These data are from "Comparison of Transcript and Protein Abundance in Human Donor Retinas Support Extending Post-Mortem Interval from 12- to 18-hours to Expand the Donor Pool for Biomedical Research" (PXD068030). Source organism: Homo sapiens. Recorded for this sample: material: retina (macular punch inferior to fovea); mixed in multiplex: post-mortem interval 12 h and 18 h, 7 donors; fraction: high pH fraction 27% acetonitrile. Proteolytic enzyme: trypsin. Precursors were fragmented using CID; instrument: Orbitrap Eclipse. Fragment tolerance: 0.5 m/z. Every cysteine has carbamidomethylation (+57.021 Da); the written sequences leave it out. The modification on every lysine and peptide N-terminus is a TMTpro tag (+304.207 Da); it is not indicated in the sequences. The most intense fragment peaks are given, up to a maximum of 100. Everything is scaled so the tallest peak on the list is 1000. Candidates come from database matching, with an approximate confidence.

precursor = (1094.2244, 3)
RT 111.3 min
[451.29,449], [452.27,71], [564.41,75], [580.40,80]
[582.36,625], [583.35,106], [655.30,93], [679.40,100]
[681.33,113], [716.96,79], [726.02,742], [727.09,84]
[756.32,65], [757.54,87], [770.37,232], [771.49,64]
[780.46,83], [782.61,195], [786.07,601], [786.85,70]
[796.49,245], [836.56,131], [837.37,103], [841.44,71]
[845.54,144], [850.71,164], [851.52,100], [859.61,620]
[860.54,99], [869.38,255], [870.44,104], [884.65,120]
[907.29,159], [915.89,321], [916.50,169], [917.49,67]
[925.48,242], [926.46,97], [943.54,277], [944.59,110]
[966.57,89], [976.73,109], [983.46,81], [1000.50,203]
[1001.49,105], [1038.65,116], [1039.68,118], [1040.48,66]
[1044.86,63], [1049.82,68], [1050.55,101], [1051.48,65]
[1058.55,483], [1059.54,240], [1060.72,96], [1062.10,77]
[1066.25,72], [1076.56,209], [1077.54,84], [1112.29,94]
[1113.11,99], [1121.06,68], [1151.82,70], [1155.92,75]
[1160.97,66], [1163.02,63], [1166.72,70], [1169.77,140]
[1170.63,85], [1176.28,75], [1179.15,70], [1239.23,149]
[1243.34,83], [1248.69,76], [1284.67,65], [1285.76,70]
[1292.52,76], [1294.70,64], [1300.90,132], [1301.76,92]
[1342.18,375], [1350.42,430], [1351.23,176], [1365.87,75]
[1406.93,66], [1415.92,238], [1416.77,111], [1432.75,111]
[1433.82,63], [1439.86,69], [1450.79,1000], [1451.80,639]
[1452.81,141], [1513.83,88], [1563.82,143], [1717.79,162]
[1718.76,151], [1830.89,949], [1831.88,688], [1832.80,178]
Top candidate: VFQTYDPEDNGFIPDSLLEDVMK
Estimated probability: 99%
Modifications: only the fixed ones
Chemical formula: C136[13C]14H228N28[15N]4O47S
Theoretical neutral mass: 3279.6506 Da
Explained intensity: 64%
From protein: Ubiquitin carboxyl-terminal hydrolase MINDY-3 (MINDY3, Q9H8M7)
Position in protein: 311-333
Order taken from the database: V1-F2, P7-E8, D9-N10, P14-S16
Peak assignments: {"y(1)": 451.29, "y(1) iso1": 452.27, "y(2)-H2O": 564.41, "y(2)": 582.36, "y(2) iso1": 583.35, "b(3)": 679.40, "y(3)": 681.33, "y(10)^2+": 726.02, "b(10)^2+": 757.54, "b(4)": 780.46, "y(11)^2+": 782.61, "b(11)^2+": 786.07, "y(4)": 796.49, "b(12)^2+": 859.61, "y(13)^2+": 884.65, "b(13)^2+": 915.89, "y(5)": 925.48, "b(5)": 943.54, "b(5) iso1": 944.59, "y(6)": 1038.65, "b(6)": 1058.55, "b(6) iso1": 1059.54, "y(17)^2+": 1112.29, "b(17)-H2O^2+": 1113.11, "y(7)": 1151.82, "y(18)^2+ or b(18)-H2O^2+": 1169.77, "b(19)^2+": 1243.34, "b(8)": 1284.67, "b(20)^2+": 1300.90, "b(21)^2+": 1350.42, "y(21)^2+": 1365.87, "b(22)^2+": 1415.92, "y(10)-H2O": 1432.75, "y(10)": 1450.79, "y(10) iso1": 1451.80, "b(10)": 1513.83, "y(11)": 1563.82, "b(12)": 1717.79, "b(12) iso1": 1718.76, "b(13)": 1830.89, "b(13) iso1": 1831.88}